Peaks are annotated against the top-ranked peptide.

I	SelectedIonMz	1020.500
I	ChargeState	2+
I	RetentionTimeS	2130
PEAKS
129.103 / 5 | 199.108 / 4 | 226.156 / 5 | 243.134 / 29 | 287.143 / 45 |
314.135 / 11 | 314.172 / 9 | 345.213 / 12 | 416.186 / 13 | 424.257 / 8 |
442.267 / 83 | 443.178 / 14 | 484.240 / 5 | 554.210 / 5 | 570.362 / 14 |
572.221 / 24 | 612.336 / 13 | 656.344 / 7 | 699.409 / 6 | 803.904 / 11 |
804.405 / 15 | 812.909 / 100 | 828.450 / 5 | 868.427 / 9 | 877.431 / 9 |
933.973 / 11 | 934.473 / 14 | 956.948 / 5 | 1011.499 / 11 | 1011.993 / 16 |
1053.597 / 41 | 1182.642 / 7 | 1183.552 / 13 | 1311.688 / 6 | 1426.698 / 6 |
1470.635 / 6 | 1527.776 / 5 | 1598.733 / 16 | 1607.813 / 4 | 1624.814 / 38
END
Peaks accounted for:
* 129.103 = y1-H2O
* 199.108 = internal PT
* 226.156 = internal PK
* 243.134 = internal LE
* 287.143 = b2
* 314.135 = internal PTD
* 345.213 = y3
* 416.186 = b3
* 424.257 = y4-H2O
* 442.267 = y4
* 443.178 = internal EPTD
* 484.240 = internal EEPK
* 570.362 = y5
* 572.221 = internal PTDEE
* 612.336 = internal PKEEK
* 656.344 = y11++
* 699.409 = y6
* 803.904 = y14-H2O++
* 804.405 = y14-NH3++
* 812.909 = y14++
* 828.450 = y7
* 868.427 = y15-H2O++
* 877.431 = y15++
* 933.973 = y16++
* 934.473 = y16++ 13C
* 1011.499 = precursor-H2O++
* 1011.993 = precursor-NH3++
* 1053.597 = y9
* 1182.642 = y10
* 1311.688 = y11
* 1426.698 = y12
* 1470.635 = b12
* 1527.776 = y13
* 1598.733 = b13
* 1624.814 = y14
Putative IDs:
  (+42.01)-MLEPTDEEPKEEKPPTK (confident, 99%)
Modified residues: acetylation on the N-terminus
Molecular formula: C88H142N20O33S
Share of listed intensity explained: 95%
Backbone bonds with an ion: 13 of 16
Organism: Homo sapiens
Observed mass: 2038.985 Da
Stretches of unproven order: P9-K10, P15-K17

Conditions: The analysed material came from Homo sapiens. Fragmentation by HCD.